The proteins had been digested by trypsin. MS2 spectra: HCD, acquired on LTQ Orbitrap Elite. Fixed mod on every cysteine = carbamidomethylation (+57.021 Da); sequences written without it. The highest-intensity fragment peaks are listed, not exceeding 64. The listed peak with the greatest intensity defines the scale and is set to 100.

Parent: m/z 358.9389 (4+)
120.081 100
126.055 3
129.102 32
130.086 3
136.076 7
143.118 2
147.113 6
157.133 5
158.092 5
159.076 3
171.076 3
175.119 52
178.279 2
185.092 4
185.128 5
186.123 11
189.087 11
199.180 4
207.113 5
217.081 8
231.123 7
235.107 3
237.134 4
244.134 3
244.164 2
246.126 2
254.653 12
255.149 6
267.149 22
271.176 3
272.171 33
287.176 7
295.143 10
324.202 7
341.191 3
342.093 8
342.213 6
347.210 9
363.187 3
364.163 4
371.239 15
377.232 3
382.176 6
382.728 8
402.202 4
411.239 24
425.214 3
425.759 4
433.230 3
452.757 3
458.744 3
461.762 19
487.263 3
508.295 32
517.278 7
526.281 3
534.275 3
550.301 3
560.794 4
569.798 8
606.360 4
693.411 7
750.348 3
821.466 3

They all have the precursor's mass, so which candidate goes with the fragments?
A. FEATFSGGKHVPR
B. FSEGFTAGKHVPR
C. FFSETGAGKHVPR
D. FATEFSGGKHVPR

Option C. Number of matched b and y ions: 8 for A, 10 for B, 16 for C and 8 for D.

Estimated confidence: 0.99
Fragment matches: 120.08 immonium F, 158.09 y1-NH3+, 159.08 internal-TG, 175.12 y1+, 186.12 y3++, 189.09 internal-SE-CO, 207.11 internal-FS-CO, 217.08 internal-SE, 235.11 internal-FS, 237.13 internal-HV, 254.65 y4++, 267.15 a2+, 272.17 y2+, 295.14 b2+, 347.21 y6++, 364.16 b3-H2O+, 371.24 y3+, 382.18 b3+, 382.73 y7++, 411.24 y8++, 452.76 y9-H2O++, 461.76 y9++, 508.30 y4+, 517.28 y10-H2O++, 526.28 y10++, 560.79 y11-H2O++, 569.80 y11++, 693.41 y6+, 821.47 y8+